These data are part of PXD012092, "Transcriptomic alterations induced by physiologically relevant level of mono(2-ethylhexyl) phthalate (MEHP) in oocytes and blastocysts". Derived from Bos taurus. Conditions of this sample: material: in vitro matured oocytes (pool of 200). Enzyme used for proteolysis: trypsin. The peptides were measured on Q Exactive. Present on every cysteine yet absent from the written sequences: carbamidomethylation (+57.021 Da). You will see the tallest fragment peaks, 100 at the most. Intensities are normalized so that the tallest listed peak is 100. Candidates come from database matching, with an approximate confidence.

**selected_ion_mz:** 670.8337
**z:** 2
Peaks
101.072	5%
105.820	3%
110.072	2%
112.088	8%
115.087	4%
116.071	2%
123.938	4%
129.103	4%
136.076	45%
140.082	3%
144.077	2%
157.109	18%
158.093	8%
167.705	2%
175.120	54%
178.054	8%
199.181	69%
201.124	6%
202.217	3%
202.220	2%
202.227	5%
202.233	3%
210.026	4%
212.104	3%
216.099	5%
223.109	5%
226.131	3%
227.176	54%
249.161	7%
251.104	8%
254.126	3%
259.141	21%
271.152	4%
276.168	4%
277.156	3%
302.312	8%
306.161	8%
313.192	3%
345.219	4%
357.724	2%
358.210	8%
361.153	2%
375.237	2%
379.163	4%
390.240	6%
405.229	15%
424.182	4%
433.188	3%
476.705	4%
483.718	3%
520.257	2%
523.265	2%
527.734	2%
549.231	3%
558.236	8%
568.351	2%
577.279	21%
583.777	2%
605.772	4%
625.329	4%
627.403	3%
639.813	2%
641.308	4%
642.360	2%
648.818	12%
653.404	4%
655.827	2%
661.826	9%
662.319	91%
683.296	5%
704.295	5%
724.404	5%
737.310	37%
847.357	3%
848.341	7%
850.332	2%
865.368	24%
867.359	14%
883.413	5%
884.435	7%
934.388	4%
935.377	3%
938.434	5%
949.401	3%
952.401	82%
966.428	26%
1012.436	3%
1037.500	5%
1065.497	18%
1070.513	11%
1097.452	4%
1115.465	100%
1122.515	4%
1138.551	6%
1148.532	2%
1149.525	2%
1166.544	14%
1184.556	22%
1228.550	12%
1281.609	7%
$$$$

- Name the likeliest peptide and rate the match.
  RNWCSYVVTR [almost certain]

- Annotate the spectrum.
  - 175.120: y1
- 276.168: y2
- 375.237: y3
- 724.404: y6
- 884.435: y7
- 1070.513: y8
- 1184.556: y9
- 271.152: b2
- 704.295: b5
- 867.359: b6
- 966.428: b7
- 483.718: b7++
- 1065.497: b8
- 1166.544: b9
- 583.777: b9++
- 157.109: y1-H2O
- 158.093: y1-NH3
- 259.141: y2-NH3
- 358.210: y3-NH3
- 254.126: b2-NH3
- 850.332: b6-NH3
- 949.401: b7-NH3
- 1148.532: b9-H2O
- 1149.525: b9-NH3
- 938.434: a7
- 1037.500: a8
- 1138.551: a9
- 661.826: prec-H2O++
- 662.319: prec-NH3++
- 112.088: imm. R-NH3
- 136.076: imm. Y

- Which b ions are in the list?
  b2, b5, b6, b7, b8 and b9.

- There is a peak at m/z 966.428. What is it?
  m/z 966.428 is assigned as b7, that is, the first 7 residues (RNWCSYV), charge 1+.

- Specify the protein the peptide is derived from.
  EMI domain containing 1 (EMID1, A0AAA9SKR0), residues 34 to 43.

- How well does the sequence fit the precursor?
  Referenced to the computed m/z of 670.8300, the error is +5.4 ppm.